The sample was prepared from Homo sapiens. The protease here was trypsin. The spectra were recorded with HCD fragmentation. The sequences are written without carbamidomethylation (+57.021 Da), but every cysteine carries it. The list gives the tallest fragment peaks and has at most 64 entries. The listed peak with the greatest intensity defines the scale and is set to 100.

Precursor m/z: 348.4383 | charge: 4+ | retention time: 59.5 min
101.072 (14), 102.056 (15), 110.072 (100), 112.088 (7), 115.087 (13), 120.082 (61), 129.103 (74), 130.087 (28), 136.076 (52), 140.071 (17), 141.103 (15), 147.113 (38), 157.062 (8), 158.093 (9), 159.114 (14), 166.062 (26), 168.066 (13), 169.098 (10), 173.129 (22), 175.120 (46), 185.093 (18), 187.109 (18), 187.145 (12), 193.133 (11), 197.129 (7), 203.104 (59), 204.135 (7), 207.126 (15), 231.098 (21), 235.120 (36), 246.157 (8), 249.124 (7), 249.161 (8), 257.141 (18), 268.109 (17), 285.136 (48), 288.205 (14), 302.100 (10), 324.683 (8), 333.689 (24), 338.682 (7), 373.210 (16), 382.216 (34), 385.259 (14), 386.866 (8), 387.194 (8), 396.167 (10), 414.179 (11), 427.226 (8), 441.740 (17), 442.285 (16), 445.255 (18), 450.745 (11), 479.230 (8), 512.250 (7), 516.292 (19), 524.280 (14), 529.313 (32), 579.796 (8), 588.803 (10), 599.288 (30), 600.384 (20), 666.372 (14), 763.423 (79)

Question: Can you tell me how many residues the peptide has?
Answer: 12 residues in total.

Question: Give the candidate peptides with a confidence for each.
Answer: LTEFHPHSGPLR [99%]

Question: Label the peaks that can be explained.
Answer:
175.120: y1
288.205: y2
385.259: y3
193.133: y3++
442.285: y4
529.313: y5
666.372: y6
333.689: y6++
763.423: y7
382.216: y7++
450.745: y8++
524.280: y9++
588.803: y10++
158.093: y1-NH3
324.683: y6-H2O++
373.210: y7-H2O++
441.740: y8-H2O++
579.796: y10-H2O++
197.129: b2-H2O
187.145: a2
203.104: internal TE-CO
207.126: internal HP-CO
231.098: internal TE
235.120: internal HP
257.141: internal FH-CO
285.136: internal FH
396.167: internal EFH-H2O
414.179: internal EFH
102.056: immonium E
110.072: immonium H
112.088: immonium R-NH3
120.082: immonium F

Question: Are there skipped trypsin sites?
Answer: None were missed.

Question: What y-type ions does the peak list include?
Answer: y1, y2, y3, y4, y5, y6, y7, y8, y9 and y10.

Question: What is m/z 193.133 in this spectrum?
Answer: The annotation at m/z 193.133 is y3++, which stands for the last 3 residues (PLR), charge 2+.

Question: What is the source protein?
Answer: Macrophage-stimulating protein receptor (MST1R, Q04912), residues 571 to 582.